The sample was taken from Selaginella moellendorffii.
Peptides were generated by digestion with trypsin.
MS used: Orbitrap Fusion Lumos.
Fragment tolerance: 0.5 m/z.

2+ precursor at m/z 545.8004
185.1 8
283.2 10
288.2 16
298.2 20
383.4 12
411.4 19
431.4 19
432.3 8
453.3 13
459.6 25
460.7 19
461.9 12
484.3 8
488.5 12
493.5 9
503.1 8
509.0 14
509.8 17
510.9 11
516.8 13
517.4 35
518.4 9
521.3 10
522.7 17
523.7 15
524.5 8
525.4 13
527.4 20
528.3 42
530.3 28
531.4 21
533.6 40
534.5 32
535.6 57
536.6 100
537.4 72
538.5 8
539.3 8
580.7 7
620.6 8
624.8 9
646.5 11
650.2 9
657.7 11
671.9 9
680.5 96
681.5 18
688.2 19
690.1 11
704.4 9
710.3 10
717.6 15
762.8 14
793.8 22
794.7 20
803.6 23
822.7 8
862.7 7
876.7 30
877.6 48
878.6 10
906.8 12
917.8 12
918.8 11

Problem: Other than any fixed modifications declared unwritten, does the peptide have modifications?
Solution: No reportable modification.

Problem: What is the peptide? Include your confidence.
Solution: SPLIYGGDLR - almost certain, 98%

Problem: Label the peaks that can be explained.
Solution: 536.6 prec-H2O++; 680.5 y6; 517.4 y5; 803.6 b8; 298.2 b3; 411.4 b4; 681.5 y6 13C; 288.2 y2; 906.8 y8; 383.4 a4; 518.4 y5 13C; 185.1 b2

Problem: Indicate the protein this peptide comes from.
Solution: Alpha-galactosidase (SELMODRAFT_444098, D8S6F5), residues 344 to 353.

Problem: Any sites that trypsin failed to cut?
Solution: Zero missed sites.